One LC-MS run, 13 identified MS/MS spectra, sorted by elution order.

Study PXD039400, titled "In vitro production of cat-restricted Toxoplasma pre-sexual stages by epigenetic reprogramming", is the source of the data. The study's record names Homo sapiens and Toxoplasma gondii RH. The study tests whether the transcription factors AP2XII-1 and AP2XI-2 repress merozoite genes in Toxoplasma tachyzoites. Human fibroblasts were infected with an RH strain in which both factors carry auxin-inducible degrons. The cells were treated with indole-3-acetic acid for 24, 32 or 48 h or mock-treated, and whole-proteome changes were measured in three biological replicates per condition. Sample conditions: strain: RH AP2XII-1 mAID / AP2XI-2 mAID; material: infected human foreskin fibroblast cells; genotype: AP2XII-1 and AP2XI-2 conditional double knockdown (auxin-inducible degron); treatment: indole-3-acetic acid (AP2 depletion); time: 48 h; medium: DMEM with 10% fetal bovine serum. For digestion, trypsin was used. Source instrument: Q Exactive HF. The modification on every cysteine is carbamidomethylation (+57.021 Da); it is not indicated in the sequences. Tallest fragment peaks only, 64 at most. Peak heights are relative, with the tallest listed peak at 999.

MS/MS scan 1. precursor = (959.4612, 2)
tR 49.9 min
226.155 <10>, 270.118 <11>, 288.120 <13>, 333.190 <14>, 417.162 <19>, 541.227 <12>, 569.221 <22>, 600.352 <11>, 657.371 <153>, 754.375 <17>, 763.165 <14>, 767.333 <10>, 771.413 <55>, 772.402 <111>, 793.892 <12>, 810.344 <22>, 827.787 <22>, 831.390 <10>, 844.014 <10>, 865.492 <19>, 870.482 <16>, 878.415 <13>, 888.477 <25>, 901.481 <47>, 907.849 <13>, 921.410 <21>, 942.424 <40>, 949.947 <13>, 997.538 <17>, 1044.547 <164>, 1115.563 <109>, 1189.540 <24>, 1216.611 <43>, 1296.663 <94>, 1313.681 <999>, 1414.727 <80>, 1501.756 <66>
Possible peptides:
  TGEESTPTASSVNGPAVASR: 99%
What each peak is: b3 = 288.120, y3 = 333.190, b4 = 417.162, y6 = 600.352, y7 = 657.371, y8-NH3 = 754.375, y8 = 771.413, y9 = 870.482, y11 = 1044.547, y13 = 1216.611, y14-NH3 = 1296.663, y14 = 1313.681, y15 = 1414.727, y16 = 1501.756

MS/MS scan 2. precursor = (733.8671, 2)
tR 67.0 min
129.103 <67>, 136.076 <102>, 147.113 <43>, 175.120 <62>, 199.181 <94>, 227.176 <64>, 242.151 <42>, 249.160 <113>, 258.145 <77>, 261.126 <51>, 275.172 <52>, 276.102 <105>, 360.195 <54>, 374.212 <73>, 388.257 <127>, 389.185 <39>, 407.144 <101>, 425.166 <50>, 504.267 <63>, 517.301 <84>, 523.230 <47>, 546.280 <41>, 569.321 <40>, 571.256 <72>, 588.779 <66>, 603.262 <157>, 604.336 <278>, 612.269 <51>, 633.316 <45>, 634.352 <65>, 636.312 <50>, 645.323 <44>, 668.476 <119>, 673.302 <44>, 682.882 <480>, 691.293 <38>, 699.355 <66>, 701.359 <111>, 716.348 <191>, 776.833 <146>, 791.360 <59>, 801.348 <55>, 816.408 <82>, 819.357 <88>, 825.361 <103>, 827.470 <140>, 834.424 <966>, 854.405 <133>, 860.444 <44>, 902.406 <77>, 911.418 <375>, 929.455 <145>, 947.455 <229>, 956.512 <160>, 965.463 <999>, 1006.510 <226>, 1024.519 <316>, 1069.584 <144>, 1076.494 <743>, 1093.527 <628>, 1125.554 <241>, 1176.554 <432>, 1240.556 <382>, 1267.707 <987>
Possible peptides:
  LLM(+15.99)QMTESELQK: 99%
What each peak is: y1-H2O = 129.103, y1 = 147.113, a2 = 199.181, b2 = 227.176, internal LQ = 242.151, y2-NH3 = 258.145, internal LM(+15.99) = 261.126, y2 = 275.172, internal M(+15.99)Q = 276.102, b3 = 374.212, y3 = 388.257, internal LM(+15.99)Q = 389.185, internal M(+15.99)QM = 407.144, y4 = 517.301, y5 = 604.336, y10-NH3^2+ = 612.269, b5 = 633.316, b6-H2O = 716.348, y7-H2O = 816.408, y7 = 834.424, y8-H2O = 947.455, y8 = 965.463, y9-NH3 = 1076.494, y9 = 1093.527, y10-CH4SO = 1176.554, y10 = 1240.556

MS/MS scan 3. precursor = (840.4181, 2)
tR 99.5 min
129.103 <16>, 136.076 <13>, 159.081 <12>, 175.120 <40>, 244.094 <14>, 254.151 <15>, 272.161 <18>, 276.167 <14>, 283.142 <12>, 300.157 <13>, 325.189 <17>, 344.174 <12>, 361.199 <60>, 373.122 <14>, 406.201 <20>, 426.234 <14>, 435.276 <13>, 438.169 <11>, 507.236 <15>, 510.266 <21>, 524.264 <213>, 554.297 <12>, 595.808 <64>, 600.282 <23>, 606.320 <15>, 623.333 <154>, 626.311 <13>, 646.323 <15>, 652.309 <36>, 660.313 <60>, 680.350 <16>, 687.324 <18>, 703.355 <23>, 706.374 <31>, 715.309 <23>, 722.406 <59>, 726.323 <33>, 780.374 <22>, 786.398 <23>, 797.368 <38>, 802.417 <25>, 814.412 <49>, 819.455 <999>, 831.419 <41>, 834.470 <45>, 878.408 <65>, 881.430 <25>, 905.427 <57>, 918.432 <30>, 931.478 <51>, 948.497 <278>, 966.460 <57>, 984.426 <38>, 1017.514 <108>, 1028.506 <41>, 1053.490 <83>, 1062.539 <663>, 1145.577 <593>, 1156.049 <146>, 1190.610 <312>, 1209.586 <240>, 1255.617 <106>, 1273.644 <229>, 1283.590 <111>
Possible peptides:
  LGTAQM(+15.99)NEPVVYWR: 99%
What each peak is: Y immonium = 136.076, y1 = 175.120, internal NE = 244.094, b3-H2O = 254.151, b3 = 272.161, b4-H2O = 325.189, y2-NH3 = 344.174, y2 = 361.199, y3-NH3 = 507.236, y3 = 524.264, b6-CH4SO = 554.297, b6-H2O = 600.282, y4 = 623.333, y10-H2O^2+ = 660.313, b7-NH3 = 715.309, y5 = 722.406, y6 = 819.455, precursor-H2O^2+ = 831.419, y7-NH3 = 931.478, y7 = 948.497, y8 = 1062.539, y9-CH4SO = 1145.577, y9 = 1209.586, y10-CH4SO = 1273.644

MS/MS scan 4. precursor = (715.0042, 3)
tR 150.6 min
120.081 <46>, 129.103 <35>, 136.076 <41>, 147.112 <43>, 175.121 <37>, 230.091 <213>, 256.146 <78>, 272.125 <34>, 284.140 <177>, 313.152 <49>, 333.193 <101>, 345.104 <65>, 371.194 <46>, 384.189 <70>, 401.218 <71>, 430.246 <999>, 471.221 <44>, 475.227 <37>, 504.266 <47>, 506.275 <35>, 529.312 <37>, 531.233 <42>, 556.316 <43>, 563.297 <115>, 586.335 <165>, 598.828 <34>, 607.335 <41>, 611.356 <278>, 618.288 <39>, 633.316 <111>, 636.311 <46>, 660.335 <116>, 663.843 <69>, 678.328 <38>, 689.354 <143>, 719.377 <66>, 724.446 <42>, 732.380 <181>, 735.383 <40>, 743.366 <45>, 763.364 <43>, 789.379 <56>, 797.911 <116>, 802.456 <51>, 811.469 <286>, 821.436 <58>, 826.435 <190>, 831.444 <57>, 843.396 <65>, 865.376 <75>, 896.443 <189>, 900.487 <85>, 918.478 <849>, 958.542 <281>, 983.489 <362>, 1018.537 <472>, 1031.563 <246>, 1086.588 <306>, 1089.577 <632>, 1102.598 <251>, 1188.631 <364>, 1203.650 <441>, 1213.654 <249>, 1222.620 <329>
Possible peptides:
  NDDM(+15.99)GPTAHVAVGFEGVPWK: 99%
What each peak is: F immonium = 120.081, y1-H2O = 129.103, y1 = 147.112, y2 = 333.193, b3 = 345.104, y3 = 430.246, internal PTAHV = 506.275, y4 = 529.312, y5 = 586.335, y15^2+ = 797.911, y16^2+ = 826.435, y9 = 1018.537, y10 = 1089.577, y11 = 1188.631

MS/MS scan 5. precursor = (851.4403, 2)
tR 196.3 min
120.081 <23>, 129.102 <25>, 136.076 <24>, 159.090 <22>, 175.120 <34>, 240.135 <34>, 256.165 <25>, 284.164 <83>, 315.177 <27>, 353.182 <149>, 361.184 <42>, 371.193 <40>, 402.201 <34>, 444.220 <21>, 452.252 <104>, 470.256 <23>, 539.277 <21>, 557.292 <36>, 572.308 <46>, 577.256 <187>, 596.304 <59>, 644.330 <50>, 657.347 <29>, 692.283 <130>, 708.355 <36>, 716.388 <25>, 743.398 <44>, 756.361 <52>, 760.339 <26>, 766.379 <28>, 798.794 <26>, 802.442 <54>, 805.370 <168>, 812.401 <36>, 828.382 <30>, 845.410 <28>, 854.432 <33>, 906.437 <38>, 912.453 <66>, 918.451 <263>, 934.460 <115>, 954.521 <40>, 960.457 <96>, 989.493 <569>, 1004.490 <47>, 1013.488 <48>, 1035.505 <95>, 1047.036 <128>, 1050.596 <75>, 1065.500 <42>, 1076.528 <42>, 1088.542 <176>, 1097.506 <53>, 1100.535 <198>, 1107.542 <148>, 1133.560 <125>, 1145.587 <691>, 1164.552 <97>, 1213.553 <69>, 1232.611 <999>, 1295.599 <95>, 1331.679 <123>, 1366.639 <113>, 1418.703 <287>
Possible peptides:
  (+42.01)-AGLSVSGVALLDSEGER: 99%
What each peak is: y1 = 175.120, a3 = 256.165, b3 = 284.164, b4-H2O = 353.182, y3 = 361.184, b4 = 371.193, b5-H2O = 452.252, b5 = 470.256, b6-H2O = 539.277, b6 = 557.292, y5 = 577.256, b7-H2O = 596.304, y13-H2O^2+ = 657.347, y6 = 692.283, y7 = 805.370, y8 = 918.451, y9 = 989.493, y10 = 1088.542, y11 = 1145.587, y12 = 1232.611, y13 = 1331.679, y14 = 1418.703

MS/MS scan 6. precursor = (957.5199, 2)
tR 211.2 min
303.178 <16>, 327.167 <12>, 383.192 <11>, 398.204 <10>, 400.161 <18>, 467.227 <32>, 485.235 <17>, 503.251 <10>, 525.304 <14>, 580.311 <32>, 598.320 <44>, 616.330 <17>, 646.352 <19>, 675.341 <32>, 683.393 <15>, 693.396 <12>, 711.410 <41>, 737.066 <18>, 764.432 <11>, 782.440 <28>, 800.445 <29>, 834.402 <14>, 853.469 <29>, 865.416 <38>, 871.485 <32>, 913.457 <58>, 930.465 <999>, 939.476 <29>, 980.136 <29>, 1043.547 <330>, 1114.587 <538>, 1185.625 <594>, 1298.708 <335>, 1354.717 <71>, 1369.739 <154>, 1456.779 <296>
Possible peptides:
  SGLSLSALAALPSATAAEQR: 99%
What each peak is: y2 = 303.178, b4-H2O = 327.167, y4 = 503.251, b7-H2O = 598.320, b7 = 616.330, y6 = 675.341, b8-H2O = 711.410, b9-H2O = 782.440, b9 = 800.445, b10-H2O = 853.469, b10 = 871.485, y9 = 930.465, y10 = 1043.547, y11 = 1114.587, y12 = 1185.625, y13 = 1298.708, y14 = 1369.739, y15 = 1456.779

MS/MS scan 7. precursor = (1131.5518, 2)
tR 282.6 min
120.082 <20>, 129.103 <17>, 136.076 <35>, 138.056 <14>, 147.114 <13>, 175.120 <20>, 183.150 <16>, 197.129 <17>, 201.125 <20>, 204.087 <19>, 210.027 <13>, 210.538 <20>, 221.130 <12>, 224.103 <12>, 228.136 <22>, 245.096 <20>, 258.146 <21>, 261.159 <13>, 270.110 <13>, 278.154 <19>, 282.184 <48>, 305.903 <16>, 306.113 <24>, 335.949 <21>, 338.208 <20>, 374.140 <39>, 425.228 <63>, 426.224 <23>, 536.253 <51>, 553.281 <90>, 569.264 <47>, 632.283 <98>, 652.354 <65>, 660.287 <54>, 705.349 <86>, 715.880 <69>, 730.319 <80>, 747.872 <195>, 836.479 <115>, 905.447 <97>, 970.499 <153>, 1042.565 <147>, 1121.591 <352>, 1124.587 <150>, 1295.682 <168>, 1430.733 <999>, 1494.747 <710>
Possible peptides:
  VSLYTGM(+15.99)PM(+15.99)EGVEALVQFMK: 90%
What each peak is: F immonium = 120.082, y1-H2O = 129.103, Y immonium = 136.076, y1 = 147.114, internal SL = 201.125, internal VQ = 228.136, internal M(+15.99)P = 245.096, y2 = 278.154, b3-H2O = 282.184, internal TGM(+15.99) = 306.113, internal PM(+15.99)E = 374.140, y3 = 425.228, y4-NH3 = 536.253, y4 = 553.281, y5 = 652.354, y13-CH4SO^2+ = 715.880, y13^2+ = 747.872, y7 = 836.479, y10 = 1121.591, y13 = 1494.747

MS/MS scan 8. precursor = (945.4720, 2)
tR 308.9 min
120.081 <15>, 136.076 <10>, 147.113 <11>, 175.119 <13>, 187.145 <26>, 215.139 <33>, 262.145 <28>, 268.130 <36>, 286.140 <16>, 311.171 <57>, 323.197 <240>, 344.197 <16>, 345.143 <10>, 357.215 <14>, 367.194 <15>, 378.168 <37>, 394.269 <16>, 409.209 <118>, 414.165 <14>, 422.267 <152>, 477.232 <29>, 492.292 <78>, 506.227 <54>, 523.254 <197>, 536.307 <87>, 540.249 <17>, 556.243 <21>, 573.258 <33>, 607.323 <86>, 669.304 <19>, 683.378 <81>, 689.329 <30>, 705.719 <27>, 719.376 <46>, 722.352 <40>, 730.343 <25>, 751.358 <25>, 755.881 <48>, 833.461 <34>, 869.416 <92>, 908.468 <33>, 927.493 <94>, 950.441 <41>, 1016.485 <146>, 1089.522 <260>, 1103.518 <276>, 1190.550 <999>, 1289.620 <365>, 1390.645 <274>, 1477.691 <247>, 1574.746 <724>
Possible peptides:
  TLTPSTVSSFFDDFVAR: 99%
What each peak is: F immonium = 120.081, y1 = 175.119, a2 = 187.145, b2 = 215.139, internal TPS-H2O = 268.130, internal TPS = 286.140, y4 = 492.292, y5 = 607.323, y6 = 722.352, y13-H2O^2+ = 730.343, y7 = 869.416, y8 = 1016.485, y9 = 1103.518, y10 = 1190.550, y11 = 1289.620, y13 = 1477.691, y14 = 1574.746

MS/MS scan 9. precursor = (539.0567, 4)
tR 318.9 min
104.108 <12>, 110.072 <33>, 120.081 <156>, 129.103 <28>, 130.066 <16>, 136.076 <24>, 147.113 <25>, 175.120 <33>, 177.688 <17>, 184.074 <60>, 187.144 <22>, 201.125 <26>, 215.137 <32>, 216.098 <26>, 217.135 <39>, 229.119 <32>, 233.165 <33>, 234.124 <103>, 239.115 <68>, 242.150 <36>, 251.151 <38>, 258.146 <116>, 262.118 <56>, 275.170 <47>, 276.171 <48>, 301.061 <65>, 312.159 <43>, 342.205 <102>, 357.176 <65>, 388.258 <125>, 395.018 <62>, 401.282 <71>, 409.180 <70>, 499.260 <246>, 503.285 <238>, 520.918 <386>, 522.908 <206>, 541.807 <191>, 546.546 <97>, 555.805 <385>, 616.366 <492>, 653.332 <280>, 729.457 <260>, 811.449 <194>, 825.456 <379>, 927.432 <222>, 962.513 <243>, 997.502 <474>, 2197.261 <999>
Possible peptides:
  THFKPSLDALVSQLLDIQK: 99%
What each peak is: H immonium = 110.072, F immonium = 120.081, y1-H2O = 129.103, y1 = 147.113, internal SL = 201.125, internal SQ = 216.098, internal LD = 229.119, b2 = 239.115, internal QL = 242.150, y2-NH3 = 258.146, y2 = 275.170, internal FK = 276.171, internal LLD = 342.205, internal DIQ = 357.176, y3 = 388.258, b9^2+ = 499.260, y4 = 503.285, b10^2+ = 555.805, y5 = 616.366, y6 = 729.457, b7 = 811.449, b9 = 997.502

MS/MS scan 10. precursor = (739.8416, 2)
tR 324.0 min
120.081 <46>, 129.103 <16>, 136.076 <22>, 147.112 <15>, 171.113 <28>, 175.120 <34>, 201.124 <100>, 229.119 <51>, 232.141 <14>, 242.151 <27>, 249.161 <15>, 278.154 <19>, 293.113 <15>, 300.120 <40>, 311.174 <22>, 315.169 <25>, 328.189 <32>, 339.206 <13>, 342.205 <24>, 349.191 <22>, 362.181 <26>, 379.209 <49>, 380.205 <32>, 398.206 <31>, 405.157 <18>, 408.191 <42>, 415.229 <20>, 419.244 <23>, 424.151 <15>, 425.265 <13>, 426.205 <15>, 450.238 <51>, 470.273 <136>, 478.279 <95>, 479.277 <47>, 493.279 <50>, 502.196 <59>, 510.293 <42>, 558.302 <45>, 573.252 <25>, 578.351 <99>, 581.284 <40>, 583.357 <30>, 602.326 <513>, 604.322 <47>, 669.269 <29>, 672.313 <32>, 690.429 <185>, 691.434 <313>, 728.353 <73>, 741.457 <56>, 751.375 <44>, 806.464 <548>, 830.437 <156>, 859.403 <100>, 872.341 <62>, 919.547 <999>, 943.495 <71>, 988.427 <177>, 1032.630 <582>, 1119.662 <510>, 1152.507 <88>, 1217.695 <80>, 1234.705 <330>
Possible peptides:
  VDLYEMFMTAMK: 90%
What each peak is: F immonium = 120.081, y1-H2O = 129.103, Y immonium = 136.076, y1 = 147.112, y2 = 278.154, b3 = 328.189, y3 = 349.191, y4 = 450.238, y5 = 581.284, y6 = 728.353, y7 = 859.403, y8 = 988.427

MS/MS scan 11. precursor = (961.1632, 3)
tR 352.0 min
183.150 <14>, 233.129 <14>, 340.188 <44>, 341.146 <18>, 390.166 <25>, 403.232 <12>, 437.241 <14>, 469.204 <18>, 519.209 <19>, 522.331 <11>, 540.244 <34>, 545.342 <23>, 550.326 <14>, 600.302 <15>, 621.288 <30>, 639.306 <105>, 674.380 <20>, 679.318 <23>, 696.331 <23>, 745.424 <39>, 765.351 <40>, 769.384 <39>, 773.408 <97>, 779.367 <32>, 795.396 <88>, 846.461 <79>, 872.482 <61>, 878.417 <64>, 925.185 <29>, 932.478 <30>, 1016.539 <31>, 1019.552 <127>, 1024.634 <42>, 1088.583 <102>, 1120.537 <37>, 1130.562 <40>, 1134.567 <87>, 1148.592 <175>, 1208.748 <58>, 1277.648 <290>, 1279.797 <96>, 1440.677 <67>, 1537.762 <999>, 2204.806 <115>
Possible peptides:
  GVPNEQAVPLEPIPYEEFVEQLVER: 90%
What each peak is: internal PLE = 340.188, internal PNE = 341.146, internal PYE = 390.166, y3 = 403.232, internal PLEP = 437.241, internal PNEQ = 469.204, internal PYEE = 519.209, internal PNEQA = 540.244, internal PLEPI = 550.326, internal PIPYE = 600.302, internal PNEQAV = 639.306, b7 = 696.331, y12^2+ = 769.384, y6 = 773.408, b8 = 795.396, y7 = 872.482, y8 = 1019.552, y9-H2O = 1130.562, b11 = 1134.567, y9 = 1148.592, y10 = 1277.648, y11 = 1440.677, y12 = 1537.762

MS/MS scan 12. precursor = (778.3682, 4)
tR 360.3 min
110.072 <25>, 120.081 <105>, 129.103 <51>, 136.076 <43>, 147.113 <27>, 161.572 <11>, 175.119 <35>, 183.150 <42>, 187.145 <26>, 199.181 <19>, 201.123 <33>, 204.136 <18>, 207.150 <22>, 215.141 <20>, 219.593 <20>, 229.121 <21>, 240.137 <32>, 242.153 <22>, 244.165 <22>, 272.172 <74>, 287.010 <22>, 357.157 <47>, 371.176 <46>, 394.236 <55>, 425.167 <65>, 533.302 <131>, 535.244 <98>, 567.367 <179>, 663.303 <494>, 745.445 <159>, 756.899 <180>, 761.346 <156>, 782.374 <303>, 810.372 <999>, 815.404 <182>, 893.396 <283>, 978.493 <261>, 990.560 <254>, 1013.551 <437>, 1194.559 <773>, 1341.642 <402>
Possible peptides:
  RAFCQFIM(+15.99)DPICTLFTSIMNDEKEK: 90%
What each peak is: F immonium = 120.081, y1-H2O = 129.103, y1 = 147.113, internal TL-CO = 187.145, internal SI = 201.123, internal TL = 215.141, internal PIC = 371.176, y4 = 533.302, b4 = 535.244, b5 = 663.303, a6 = 782.374, b6 = 810.372, y7 = 893.396, y10 = 1194.559, y11 = 1341.642

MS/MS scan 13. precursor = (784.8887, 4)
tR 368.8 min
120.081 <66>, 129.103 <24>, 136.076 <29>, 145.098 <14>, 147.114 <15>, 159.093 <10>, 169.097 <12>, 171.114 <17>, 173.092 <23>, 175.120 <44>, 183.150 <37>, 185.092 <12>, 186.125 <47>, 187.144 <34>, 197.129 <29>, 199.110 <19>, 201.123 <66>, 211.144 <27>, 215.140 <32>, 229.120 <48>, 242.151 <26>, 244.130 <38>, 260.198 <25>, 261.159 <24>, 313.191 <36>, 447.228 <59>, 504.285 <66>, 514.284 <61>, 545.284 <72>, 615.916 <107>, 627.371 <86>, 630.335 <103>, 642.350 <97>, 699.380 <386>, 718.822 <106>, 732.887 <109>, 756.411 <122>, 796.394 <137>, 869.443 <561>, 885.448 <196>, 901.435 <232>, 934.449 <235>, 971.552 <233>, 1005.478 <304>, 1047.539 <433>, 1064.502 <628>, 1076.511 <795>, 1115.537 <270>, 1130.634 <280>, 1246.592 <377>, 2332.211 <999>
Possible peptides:
  RYPPLEETEEVTAFLDAVAASTTGHFER: 90%
What each peak is: F immonium = 120.081, Y immonium = 136.076, y1 = 175.120, internal AVA = 242.151, internal AFLD = 447.228, b4 = 514.284, b5 = 627.371, b6 = 756.411, b7 = 885.448, y8 = 934.449, y9 = 1005.478, y10 = 1076.511, b9 = 1115.537, b23^2+ = 1246.592